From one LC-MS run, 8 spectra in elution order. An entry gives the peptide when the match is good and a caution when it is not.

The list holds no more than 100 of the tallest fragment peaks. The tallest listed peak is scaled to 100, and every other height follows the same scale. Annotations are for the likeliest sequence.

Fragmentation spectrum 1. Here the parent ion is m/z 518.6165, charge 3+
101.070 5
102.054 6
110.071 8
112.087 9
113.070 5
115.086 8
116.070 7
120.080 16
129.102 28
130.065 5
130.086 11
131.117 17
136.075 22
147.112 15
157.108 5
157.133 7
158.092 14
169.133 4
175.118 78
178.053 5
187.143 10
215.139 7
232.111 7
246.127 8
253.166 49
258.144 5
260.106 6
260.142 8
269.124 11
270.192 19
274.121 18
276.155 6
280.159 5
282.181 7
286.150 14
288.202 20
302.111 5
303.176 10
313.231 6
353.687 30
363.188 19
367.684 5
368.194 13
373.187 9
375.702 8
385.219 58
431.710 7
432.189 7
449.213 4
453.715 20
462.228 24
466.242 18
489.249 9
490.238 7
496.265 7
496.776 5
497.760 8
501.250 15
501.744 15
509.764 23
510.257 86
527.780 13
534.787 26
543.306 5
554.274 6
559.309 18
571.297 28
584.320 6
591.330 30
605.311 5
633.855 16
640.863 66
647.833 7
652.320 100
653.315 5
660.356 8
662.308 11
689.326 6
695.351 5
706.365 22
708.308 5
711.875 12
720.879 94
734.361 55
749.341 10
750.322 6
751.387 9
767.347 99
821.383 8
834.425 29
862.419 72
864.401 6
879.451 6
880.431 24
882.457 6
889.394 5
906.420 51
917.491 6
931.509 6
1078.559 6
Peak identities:
y1 +K: 147.112
y2 +E: 276.155
y3 +S: 363.188
y5 +PV: 559.309
y5²⁺: 280.159
y6 +T: 660.356
y8 +EK[+14.0157]: 931.509
y9²⁺ +H: 534.787
y10²⁺ +L: 591.330
y11²⁺ +V: 640.863
y12²⁺ +C[+57.0215]: 720.879
b2 +LC[+57.0215]: 274.121
b3 +V: 373.187
y1-H2O: 129.102
y1-NH3: 130.086
y2-H2O: 258.144
y12-H2O²⁺: 711.875
b6-H2O: 734.361
b6-H2O²⁺: 367.684
a2: 246.127
Imm-E: 102.054
Imm-H: 110.071
Assignment: LC[+57.0215]VLHEK[+14.0157]TPVSEK
Probability correct: 60%
Also possible: LC[+57.0215]VLHE[+14.0157]KTPVSEK [25%]
The peaks do not settle the modification site.
Protein's organism: Bos taurus

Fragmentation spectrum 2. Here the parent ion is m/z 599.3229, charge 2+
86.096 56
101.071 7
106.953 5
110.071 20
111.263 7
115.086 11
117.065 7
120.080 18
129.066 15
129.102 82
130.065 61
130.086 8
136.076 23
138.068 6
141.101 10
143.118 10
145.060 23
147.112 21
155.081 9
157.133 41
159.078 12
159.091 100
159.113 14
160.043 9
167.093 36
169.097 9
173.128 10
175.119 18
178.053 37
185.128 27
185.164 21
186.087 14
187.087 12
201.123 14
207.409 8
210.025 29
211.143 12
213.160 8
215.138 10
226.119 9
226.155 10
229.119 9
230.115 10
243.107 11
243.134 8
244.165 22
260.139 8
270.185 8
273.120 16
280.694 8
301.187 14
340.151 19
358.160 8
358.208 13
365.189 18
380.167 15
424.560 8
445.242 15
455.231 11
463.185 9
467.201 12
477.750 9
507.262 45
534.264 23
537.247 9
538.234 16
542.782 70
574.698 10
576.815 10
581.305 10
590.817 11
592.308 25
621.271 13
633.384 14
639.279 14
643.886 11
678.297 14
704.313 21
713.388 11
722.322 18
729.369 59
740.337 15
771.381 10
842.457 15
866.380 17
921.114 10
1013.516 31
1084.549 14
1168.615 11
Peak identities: nothing assigned
Assignment: unknown

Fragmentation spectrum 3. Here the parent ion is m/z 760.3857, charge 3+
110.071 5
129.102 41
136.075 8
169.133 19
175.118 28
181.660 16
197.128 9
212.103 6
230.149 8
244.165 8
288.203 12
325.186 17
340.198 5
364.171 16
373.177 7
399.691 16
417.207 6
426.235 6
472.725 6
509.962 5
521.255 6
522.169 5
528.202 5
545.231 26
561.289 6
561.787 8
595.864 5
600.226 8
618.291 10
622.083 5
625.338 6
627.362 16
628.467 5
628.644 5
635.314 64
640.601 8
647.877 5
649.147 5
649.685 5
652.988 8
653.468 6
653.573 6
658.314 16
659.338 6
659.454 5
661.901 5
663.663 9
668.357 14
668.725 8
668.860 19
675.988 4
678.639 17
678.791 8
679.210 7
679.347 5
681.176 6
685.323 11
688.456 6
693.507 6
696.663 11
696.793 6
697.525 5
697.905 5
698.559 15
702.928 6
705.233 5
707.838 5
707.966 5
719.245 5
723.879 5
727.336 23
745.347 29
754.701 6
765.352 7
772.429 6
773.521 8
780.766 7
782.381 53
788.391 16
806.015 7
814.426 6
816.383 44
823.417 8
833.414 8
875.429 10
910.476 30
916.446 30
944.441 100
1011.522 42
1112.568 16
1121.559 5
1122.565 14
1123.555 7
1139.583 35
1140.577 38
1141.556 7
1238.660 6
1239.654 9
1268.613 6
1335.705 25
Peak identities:
y1 +R: 175.118
y5: 635.314
y6 +F: 782.381
y7 +K: 910.476
y8 +T: 1011.522
y9 +Q: 1139.583
y10 +V: 1238.660
y11 +P: 1335.705
y11²⁺: 668.357
b4: 545.231
b5 +L: 658.314
b6 +S: 745.347
b6²⁺: 373.177
b7 +A: 816.383
b8 +Q: 944.441
b8²⁺: 472.725
b9²⁺ +P: 521.255
b11 +VQ: 1268.613
y5-NH3: 618.291
y6-NH3: 765.352
y9-H2O²⁺: 561.289
y12-NH3²⁺: 723.879
b4-NH3: 528.202
b6-H2O: 727.336
b6-H2O²⁺: 364.171
b7-H2O²⁺: 399.691
a7: 788.391
a8: 916.446
prec-NH3³⁺: 754.701
int(PV-CO): 169.133
int(PV): 197.128
int(TK): 230.149
int(QPV): 325.186
int(PVQT): 426.235
Imm-Y: 136.075
y11²⁺+i: 668.860
y9+i: 1140.577
y10+i: 1239.654
Assignment: [+57.0215]-SREDLSAQPVQTKFPAYER
Probability correct: 50%
Also possible: SRE[+57.0215]DLSAQPVQTKFPAYER [15%]; SRED[+57.0215]LSAQPVQTKFPAYER [10%]
The peaks do not settle the modification site.

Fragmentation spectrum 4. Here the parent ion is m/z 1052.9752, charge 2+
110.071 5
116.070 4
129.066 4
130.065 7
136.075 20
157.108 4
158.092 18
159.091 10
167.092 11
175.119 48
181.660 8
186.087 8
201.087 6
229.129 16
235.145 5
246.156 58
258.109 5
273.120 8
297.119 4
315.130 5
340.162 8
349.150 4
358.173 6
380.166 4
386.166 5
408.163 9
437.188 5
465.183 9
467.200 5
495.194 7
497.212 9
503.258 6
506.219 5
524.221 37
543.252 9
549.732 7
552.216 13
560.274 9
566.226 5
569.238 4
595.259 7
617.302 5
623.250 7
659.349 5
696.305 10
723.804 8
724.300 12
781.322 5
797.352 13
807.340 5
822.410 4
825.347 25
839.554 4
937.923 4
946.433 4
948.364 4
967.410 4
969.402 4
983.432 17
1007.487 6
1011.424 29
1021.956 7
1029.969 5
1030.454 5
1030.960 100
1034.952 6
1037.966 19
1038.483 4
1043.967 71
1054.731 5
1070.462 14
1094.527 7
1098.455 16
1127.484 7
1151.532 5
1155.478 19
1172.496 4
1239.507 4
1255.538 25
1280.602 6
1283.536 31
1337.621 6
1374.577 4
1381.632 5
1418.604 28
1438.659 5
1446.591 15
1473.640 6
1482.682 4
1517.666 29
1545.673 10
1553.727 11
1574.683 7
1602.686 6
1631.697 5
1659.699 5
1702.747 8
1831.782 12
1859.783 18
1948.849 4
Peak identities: nothing assigned
Assignment: unassigned

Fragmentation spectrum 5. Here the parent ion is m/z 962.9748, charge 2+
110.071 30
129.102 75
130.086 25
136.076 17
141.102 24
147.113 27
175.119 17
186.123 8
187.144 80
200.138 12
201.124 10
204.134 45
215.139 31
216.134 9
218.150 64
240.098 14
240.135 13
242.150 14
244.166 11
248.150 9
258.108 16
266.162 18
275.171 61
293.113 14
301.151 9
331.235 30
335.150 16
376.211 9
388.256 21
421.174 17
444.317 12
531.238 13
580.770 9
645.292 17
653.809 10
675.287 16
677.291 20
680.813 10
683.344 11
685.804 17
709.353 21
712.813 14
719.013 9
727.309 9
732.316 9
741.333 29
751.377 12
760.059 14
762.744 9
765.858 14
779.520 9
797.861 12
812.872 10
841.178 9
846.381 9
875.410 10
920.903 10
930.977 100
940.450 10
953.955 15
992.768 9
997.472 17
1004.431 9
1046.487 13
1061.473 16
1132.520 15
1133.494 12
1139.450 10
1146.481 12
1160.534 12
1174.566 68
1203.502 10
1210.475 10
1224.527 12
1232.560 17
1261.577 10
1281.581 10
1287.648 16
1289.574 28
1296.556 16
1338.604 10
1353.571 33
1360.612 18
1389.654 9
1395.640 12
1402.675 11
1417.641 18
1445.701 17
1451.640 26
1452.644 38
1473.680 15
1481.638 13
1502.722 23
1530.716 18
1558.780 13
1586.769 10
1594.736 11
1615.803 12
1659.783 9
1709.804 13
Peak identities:
y1 +K: 147.113
y2 +A: 218.150
y3 +I: 331.235
y4 +L: 444.317
b2 +TL: 215.139
b7: 875.410
b8 +E[+57.0215]: 1061.473
b8²⁺: 531.238
b9 +Y: 1224.527
b10 +E: 1353.571
b10²⁺: 677.291
b11 +Q: 1481.638
b11²⁺: 741.333
b12 +L: 1594.736
b12²⁺: 797.861
y1-H2O: 129.102
y1-NH3: 130.086
y2-H2O: 200.138
y2-NH3: 201.124
b6-CH4SO: 683.344
b8-CH4SO: 997.472
b9-CH4SO: 1160.534
b10-CH4SO: 1289.574
b11-CH4SO: 1417.641
b11-H2O²⁺: 732.316
b12-CH4SO: 1530.716
a2: 187.144
prec-CH4SO²⁺: 930.977
int(YEQ): 421.174
Imm-Y: 136.076
Assignment: TLNDM[+15.9949]RQE[+57.0215]YEQLIAK
Probability correct: 65%
Also possible: TLND[+57.0215]M[+15.9949]RQEYEQLIAK [10%]
The peaks do not settle the modification site.

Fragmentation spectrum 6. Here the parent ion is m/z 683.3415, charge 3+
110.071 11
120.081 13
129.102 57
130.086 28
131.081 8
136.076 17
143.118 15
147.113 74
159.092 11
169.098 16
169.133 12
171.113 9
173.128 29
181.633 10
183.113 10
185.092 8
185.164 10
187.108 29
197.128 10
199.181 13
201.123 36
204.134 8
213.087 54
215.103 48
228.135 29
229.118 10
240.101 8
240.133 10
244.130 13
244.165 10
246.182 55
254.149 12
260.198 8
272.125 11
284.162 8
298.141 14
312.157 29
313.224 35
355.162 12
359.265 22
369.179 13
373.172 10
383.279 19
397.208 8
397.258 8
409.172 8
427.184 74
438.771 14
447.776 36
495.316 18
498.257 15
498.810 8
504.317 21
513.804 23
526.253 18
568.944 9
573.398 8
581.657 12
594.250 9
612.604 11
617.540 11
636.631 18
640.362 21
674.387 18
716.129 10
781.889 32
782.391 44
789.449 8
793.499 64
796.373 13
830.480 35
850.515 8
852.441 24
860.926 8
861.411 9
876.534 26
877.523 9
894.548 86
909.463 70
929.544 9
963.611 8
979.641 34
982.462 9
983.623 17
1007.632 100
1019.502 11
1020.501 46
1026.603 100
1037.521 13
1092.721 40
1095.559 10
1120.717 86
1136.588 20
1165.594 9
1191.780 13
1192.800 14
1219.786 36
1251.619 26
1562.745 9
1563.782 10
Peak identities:
y1 +K: 147.113
y2 +L: 260.198
y4 +WH[+57.0215]: 640.362
y6 +PD: 852.441
y7 +G: 909.463
y8 +Q: 1037.521
y9 +V: 1136.588
y10 +D: 1251.619
y13²⁺ +PDV: 781.889
y15²⁺ +SA: 860.926
b2 +VD: 215.103
y1-H2O: 129.102
y1-NH3: 130.086
y8-H2O: 1019.502
y8-NH3: 1020.501
b4-H2O: 397.208
a2: 187.108
int(PDV): 312.157
int(PDVD): 427.184
int(PDVDV): 526.253
Imm-H: 110.071
Imm-W: 159.092
y13²⁺+i: 782.391
Assignment: VDISAPDVDVQGPDWH[+57.0215]LK
Probability correct: 50%
Also possible: VDISAPDVDVQGPD[+57.0215]WHLK [10%]
The peaks do not settle the modification site.

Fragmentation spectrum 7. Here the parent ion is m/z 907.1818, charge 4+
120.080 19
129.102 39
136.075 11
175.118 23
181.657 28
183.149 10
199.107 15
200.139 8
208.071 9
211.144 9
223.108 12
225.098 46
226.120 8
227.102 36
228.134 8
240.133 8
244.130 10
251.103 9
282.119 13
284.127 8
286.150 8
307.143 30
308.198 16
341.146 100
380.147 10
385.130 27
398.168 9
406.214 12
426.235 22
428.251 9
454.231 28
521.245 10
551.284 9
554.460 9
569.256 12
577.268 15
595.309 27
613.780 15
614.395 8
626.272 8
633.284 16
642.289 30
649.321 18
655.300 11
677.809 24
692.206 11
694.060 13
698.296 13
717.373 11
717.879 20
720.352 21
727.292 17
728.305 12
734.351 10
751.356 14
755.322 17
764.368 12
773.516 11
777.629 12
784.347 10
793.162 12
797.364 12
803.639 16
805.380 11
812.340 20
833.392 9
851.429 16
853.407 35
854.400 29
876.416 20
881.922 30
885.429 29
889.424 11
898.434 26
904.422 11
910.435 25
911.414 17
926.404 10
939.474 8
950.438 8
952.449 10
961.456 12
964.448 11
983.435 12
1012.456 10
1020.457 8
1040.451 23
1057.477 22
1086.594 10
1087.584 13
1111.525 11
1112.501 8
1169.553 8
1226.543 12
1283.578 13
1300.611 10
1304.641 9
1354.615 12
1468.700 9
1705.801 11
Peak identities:
y2 +C[+57.0215]K: 307.143
y3 +V: 406.214
y4 +D: 521.245
y5 +K: 649.321
y6 +D: 764.368
y8 +AE: 964.448
y9 +F: 1111.525
y10 +D: 1226.543
y10²⁺: 613.780
y15: 1705.801
y15²⁺: 853.407
y19³⁺: 720.352
y30⁴⁺: 885.429
b2 +SH: 225.098
b3 +C[+57.0215]: 385.130
b5 +IA: 569.256
b6 +E: 698.296
b7 +V: 797.364
b8 +E: 926.404
b10 +K[+114.0317]D: 1283.578
b10²⁺: 642.289
b11 +A: 1354.615
b11²⁺: 677.809
b12²⁺ +I: 734.351
b15²⁺ +PEN: 904.422
y1-H2O: 129.102
b10-H2O²⁺: 633.284
b16-NH3²⁺: 952.449
int(LPP): 308.198
int(PEN): 341.146
int(IPEN): 454.231
int(PENLP): 551.284
int(PPLTAD): 595.309
Imm-F: 120.080
Assignment: SHC[+57.0215]IAEVEK[+114.0317]DAIPENLPPLTADFAEDKDVC[+57.0215]K
Probability correct: 80%

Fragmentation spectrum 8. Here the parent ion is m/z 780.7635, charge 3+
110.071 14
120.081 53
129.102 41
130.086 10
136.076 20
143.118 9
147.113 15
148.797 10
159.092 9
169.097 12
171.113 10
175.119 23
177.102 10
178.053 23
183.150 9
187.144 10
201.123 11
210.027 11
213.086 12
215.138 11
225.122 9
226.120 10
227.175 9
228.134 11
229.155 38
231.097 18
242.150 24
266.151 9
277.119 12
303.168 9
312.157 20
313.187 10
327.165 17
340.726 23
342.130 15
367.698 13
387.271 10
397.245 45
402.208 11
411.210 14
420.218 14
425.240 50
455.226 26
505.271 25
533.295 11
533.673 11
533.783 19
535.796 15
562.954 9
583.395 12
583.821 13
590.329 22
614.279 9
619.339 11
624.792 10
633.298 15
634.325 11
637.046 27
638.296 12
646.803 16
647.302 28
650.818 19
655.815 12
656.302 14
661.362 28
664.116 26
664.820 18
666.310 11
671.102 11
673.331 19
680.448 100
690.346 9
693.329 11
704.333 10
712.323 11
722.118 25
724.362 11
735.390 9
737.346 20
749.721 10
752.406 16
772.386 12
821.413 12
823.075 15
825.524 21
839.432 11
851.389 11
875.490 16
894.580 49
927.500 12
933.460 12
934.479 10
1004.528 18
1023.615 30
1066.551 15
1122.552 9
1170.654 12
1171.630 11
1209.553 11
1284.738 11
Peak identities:
y1 +R: 175.119
y5: 533.295
y6 +G: 590.329
y7 +A: 661.362
y9 +TL: 875.490
y10 +E: 1004.528
b1 +[+57.0215]-L: 171.113
b2 +A: 242.150
b8: 825.524
b11²⁺ +PED: 583.821
b12²⁺ +A: 619.339
a1: 143.118
Assignment: [+57.0215]-LASLKGVVPEDAVETLAGSLGTR
Probability correct: 40%

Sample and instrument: Sample from Mus musculus. Sample details: material: keratinocytes; genotype: Cre-inducible TurboID-MAP3K1 transgenic. Digested with trypsin. Data were collected with HCD fragmentation on Orbitrap Eclipse.